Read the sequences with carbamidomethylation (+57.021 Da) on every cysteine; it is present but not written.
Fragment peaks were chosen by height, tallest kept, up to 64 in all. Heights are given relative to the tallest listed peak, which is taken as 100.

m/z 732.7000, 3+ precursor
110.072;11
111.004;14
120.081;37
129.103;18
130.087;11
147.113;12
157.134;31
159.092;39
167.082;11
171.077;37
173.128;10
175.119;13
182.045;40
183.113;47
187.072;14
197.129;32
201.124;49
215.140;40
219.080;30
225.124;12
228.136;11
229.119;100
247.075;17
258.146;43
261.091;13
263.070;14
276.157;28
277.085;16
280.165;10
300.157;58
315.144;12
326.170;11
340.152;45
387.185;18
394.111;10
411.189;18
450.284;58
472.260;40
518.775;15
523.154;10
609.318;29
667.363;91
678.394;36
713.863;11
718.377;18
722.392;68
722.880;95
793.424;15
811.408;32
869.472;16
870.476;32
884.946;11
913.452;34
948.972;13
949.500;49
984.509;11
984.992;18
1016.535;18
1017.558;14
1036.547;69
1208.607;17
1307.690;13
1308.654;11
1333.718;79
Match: DMM(ox)ELVQPSISGVDLDKFR
Certainty: 50%
Next best: DM(ox)MELVQPSISGVDLDKFR (40%)
The peaks do not settle the modification site.
Annotation, taking the likeliest candidate:
ion	m/z
y13-17^2+	722.880
y12^2+	667.363
y12	1333.718
y9	1036.547
y3	450.284
internal ISG	258.146
immonium F	120.081
y5	678.394
a2	219.080
b2	247.075
y9^2+	518.775
y6	793.424
y1	175.119
b4	523.154
b3	394.111

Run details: Sample from Homo sapiens. The peptides result from digestion with trypsin. For these spectra the fragmentation method was HCD.